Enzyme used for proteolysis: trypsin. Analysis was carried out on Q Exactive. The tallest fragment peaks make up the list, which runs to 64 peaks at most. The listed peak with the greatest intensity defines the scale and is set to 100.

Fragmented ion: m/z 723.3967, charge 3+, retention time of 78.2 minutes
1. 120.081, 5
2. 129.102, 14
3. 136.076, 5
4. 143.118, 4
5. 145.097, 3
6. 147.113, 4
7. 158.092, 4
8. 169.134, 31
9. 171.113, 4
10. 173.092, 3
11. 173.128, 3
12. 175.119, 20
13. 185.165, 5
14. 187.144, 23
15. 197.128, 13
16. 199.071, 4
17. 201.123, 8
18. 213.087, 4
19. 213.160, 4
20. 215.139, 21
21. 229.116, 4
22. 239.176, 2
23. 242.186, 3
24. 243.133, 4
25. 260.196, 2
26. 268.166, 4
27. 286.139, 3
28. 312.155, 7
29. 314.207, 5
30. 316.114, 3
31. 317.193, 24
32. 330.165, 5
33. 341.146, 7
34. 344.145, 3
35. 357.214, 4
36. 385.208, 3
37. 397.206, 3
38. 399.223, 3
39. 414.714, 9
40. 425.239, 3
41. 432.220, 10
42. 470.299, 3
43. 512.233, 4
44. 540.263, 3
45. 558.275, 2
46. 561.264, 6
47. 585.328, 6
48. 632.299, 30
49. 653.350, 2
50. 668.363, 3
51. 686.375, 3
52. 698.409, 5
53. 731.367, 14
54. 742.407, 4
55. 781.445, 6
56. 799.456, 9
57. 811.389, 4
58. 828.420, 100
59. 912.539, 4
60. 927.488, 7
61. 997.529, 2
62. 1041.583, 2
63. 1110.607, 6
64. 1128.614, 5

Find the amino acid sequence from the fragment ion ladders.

The precursor appears at m/z 723.3967 with charge 3+; its neutral mass is 2167.168 Da.

y series, read from the C-terminus, beginning at water plus a proton (19.018):
y1 175.119: +156.101 = R
y3 317.193: +142.074 = tentatively A + A
y4 432.220: +115.027 = D
y5 561.264: +129.044 = E
y6 632.299: +71.035 = A
y7 731.367: +99.068 = V
y8 828.420: +97.053 = P
y9 927.488: +99.068 = V
From the end of the y ladder to the whole peptide (MH+): 1240.69 = an unassigned stretch

In the b series, reading runs from the N-terminus and begins at a proton (1.007):
b2 242.186: +241.179 = a gap consistent with K + L/I
b3 357.214: +115.028 = D
b4 470.299: +113.085 = L/I
b5 585.328: +115.029 = D
b6 698.409: +113.081 = L/I
b7 799.456: +101.047 = T
b8 912.539: +113.083 = L/I
b9 1041.583: +129.044 = E
b10 1128.614: +87.031 = S

From b 1128.614, y 927.488 and the neutral mass: 113.08 = L/I

These steps get as far as {241.179}DLDLTLESLVPVAED{142.074}R, leaving the gaps open. Mass does not tell L from I, so L stands for either.

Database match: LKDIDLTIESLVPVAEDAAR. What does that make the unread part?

LK weighs 241.179, for the gap of 241.179.
AA weighs 142.074, for the gap of 142.074.
Total: 2167.174 Da calculated, 2167.168 Da from the precursor.

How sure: 99%
Matched peaks: {"y8": 828.420, "int VP-CO": 169.134, "y6": 632.299, "y3": 317.193, "int LT-CO": 187.144, "int LT": 215.139, "y1": 175.119, "y7": 731.367, "int VP": 197.128, "y4": 432.220, "b7": 799.456, "y8^2": 414.714, "int SL": 201.123, "y9": 927.488, "int DLT-H2O": 312.155, "b7-H2O": 781.445, "y5": 561.264, "b10-H2O": 1110.607, "b5": 585.328, "b6": 698.409, "b10": 1128.614, "int LV-CO": 185.165, "int DLT": 330.165, "int DI": 229.116, "b8": 912.539, "int VA": 171.113, "int PVA": 268.166, "int PVAED": 512.233, "y8-NH3": 811.389, "int VA-CO": 143.118, "int LV": 213.160, "y1-NH3": 158.092, "b3": 357.214, "int IE": 243.133, "b2": 242.186, "int DID": 344.145, "int SL-CO": 173.128, "int PVAE": 397.206, "int AED": 316.114, "b4": 470.299, "b9": 1041.583, "b19^2": 997.529}